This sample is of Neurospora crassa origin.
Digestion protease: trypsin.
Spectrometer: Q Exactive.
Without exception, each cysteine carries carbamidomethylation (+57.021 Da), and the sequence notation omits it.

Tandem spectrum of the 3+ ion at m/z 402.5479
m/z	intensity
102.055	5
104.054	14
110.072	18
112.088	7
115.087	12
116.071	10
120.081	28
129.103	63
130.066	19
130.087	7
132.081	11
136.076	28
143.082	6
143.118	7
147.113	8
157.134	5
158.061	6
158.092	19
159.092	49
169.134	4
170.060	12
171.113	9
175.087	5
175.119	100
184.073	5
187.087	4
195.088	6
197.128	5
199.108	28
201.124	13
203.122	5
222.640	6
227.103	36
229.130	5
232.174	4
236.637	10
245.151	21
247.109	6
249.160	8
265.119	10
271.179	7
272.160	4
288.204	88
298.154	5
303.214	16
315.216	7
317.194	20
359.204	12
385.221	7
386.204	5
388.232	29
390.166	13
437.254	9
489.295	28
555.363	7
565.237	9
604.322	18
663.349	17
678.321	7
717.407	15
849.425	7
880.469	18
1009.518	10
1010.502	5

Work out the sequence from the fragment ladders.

For precursor m/z 402.5479 and charge 3+: neutral mass 1204.622 Da.

y series read C-terminus first; origin at water plus a proton (19.018):
y1 175.119: +156.101 = R
y2 303.214: +128.095 = K
y3 489.295: +186.081 = W
y4 604.322: +115.027 = D
y5 717.407: +113.085 = L/I
y6 880.469: +163.062 = Y
y7 1009.518: +129.049 = E
Step from the final y ion to the whole peptide (MH+): 196.11 = a mass that would fit P + V

Combined: [196.11]EYLDWKR. These steps give only the mass of each gap. Any L could be I.

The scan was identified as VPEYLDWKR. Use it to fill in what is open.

Gap 196.11 -> VP (196.121)
Total: 1204.624 Da calculated, 1204.622 Da from the precursor.

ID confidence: almost certain, 99%
Peaks accounted for: 102.055 -> Imm-E, 112.088 -> Imm-R-NH3, 136.076 -> Imm-Y, 158.092 -> y1-NH3, 159.092 -> Imm-W, 169.134 -> a2, 175.119 -> y1, 197.128 -> b2, 236.637 -> y3-NH3^2, 245.151 -> y3^2, 303.214 -> y2, 359.204 -> y5^2, 390.166 -> internal-PEY, 489.295 -> y3, 604.322 -> y4, 717.407 -> y5, 880.469 -> y6, 1009.518 -> y7